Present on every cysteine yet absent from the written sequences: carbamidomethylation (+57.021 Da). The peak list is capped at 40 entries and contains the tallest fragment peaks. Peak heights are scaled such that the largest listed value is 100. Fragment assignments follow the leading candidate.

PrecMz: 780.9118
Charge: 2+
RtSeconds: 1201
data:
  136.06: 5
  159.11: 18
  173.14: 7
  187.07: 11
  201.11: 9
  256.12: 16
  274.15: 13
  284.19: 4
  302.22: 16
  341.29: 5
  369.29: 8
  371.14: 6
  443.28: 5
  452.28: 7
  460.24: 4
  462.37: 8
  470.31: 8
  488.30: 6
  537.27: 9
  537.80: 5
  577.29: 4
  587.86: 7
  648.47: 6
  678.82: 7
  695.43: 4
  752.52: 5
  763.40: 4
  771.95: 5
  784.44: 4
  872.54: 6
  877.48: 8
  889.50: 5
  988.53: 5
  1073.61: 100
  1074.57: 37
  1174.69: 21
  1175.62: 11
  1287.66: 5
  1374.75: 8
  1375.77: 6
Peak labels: y(4) 462.37; y(6) +SV 648.47; y(7) +D 763.40; y(8) +N 877.48; y(10) +PV 1073.61; y(10)++ 537.27; y(11) +T 1174.69; y(11)++ 587.86; y(12) +L 1287.66; y(13) +S 1374.75; b(2) +SV 187.07; b(3) +S 274.15; b(5) +LT 488.30; b(3)-H2O 256.12; b(4)-H2O 369.29; b(5)-H2O 470.31; a(2) 159.11; a(5) 460.24; p-H2O++ 771.95; y(10) iso1 1074.57; y(11) iso1 1175.62; y(13) iso1 1375.77
Candidate peptides: {"SVSLTPVNDSVTVDK": "99%"}
Molecular formula: C66H113N17O26
Calculated mass: 1559.8043 Da
Precursor error: +3.1 ppm
Matched intensity: 75%
Bond coverage: 8 of 14
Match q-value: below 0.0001
Species: Nitrosopumilus maritimus
Precursor neutral mass: 1559.809 Da
Order not fixed by the main ion series: S1-V2, P6-V7, S10-V11, T12-K15

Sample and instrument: This sample is of Nitrosopumilus maritimus SCM1 origin. Sample conditions: strain: SCM1; material: whole cells; medium: trace metal clean medium with 1 mM ammonia. Digested with trypsin. The mass spectrometer was Orbitrap Fusion. The fragment scans are low resolution (about ±0.5 m/z).